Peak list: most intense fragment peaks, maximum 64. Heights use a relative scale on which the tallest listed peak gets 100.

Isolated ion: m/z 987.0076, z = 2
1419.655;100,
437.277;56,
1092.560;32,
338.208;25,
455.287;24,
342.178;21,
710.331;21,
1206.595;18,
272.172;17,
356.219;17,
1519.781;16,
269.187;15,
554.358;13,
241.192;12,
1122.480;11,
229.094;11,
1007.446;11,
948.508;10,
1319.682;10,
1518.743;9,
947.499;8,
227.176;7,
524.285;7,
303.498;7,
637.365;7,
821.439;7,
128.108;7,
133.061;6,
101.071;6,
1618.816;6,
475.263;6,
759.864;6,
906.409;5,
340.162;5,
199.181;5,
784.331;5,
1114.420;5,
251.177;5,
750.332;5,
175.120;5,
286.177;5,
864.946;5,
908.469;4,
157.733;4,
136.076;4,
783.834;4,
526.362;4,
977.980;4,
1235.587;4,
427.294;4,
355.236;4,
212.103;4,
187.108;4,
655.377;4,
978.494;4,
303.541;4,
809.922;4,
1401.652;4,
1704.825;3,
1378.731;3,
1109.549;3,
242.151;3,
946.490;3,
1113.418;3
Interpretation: (+42.01)-LISVVPSIDTGVC(+57.02)DAQTR
Confidence: good
Other contenders: none found
Modified residues: acetylation on the N-terminus and carbamidomethylation on C13; Matched intensity: 59%; Backbone bonds with an ion: 11 of 17; Protein match: Thiol peroxidase (tpx, A0ABT6TDM3); Measured neutral mass: 1972.001 Da
Labelled peaks: {"101.071": "imm Q", "128.108": "a1", "175.120": "y1", "187.108": "int SV", "241.192": "a2", "251.177": "b2-H2O", "269.187": "b2", "286.177": "int SVV", "338.208": "b3-H2O", "356.219": "b3", "427.294": "a4", "437.277": "b4-H2O", "455.287": "b4", "475.263": "y4", "526.362": "a5", "554.358": "b5", "710.331": "y13++", "750.332": "y6", "759.864": "y14++", "906.409": "y8", "978.494": "precursor-NH3++", "1007.446": "y9", "1122.480": "y10", "1235.587": "y11", "1401.652": "y13-H2O", "1419.655": "y13", "1518.743": "y14", "1704.825": "y16"}

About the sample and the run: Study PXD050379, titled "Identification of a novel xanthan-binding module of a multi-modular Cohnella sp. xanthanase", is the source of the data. The sample was taken from Cohnella sp. Sample details: strain: 56 VKM B-36720; genome: JAZDQE000000000; material: culture supernatant (secretome); extract: in-gel tryptic digest. The protease here was trypsin. The measurements used Q Exactive HF as the mass spectrometer and HCD for fragmentation.